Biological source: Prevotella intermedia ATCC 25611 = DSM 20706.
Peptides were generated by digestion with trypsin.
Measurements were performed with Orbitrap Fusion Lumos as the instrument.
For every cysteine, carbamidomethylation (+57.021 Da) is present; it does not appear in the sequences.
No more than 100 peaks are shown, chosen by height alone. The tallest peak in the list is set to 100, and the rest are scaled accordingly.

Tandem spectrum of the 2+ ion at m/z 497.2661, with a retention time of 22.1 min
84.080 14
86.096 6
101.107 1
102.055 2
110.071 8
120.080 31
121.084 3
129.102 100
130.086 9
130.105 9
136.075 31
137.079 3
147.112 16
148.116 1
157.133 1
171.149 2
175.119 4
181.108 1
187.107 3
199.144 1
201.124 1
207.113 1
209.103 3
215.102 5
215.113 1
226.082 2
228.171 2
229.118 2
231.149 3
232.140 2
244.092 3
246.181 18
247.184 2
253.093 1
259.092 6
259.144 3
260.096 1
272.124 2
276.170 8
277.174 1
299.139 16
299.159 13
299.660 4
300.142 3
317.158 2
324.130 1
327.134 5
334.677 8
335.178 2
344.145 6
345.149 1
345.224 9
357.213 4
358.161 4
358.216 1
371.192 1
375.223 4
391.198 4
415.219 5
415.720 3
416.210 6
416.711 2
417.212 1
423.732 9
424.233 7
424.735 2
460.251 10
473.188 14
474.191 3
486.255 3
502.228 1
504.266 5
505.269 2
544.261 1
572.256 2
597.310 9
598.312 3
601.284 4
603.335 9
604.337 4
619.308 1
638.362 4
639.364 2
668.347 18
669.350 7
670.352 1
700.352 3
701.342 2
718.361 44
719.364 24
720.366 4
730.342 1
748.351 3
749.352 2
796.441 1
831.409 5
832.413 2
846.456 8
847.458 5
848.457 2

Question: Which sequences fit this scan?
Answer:
1) FKDVEEVK 99%

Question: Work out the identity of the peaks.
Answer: 129.102 [y1-H2O], 718.361 [y6], 120.080 [immonium F], 719.364 [y6 M+1], 246.181 [y2], 147.112 [y1], 84.080 [immonium K-NH3], 473.188 [internal DVEE], 423.732 [y7 2+], 130.086 [y1-NH3], 603.335 [y5], 130.105 [y1-H2O M+1], 276.170 [b2], 846.456 [y7], 424.233 [y7 2+ M+1], 344.145 [internal DVE], 504.266 [y4], 847.458 [y7 M+1], 415.219 [y7-NH3 2+], 375.223 [y3], 391.198 [b3], 358.161 [internal VEE], 720.366 [y6 M+2], 357.213 [y3-H2O], 604.337 [y5 M+1], 474.191 [internal DVEE M+1], 748.351 [b6], 415.720 [y7-NH3 2+ M+1], 121.084 [immonium F M+1], 259.144 [b2-NH3], 486.255 [y4-H2O], 700.352 [y6-H2O], 102.055 [immonium E], 247.184 [y2 M+1], 749.352 [b6 M+1], 505.269 [y4 M+1], 424.735 [y7 2+ M+2], 848.457 [y7 M+2], 228.171 [y2-H2O], 619.308 [b5], 358.216 [y3-H2O M+1], 101.107 [immonium K], 277.174 [b2 M+1], 345.149 [internal DVE M+1], 148.116 [y1 M+1], 730.342 [b6-H2O]
Probably co-isolated: YYAHDLGR (2+), giving 175.119 [y1], 232.140 [y2], 327.134 [b2], 345.224 [y3], 460.251 [y4], 597.310 [y5], 668.347 [y6], 831.409 [y7]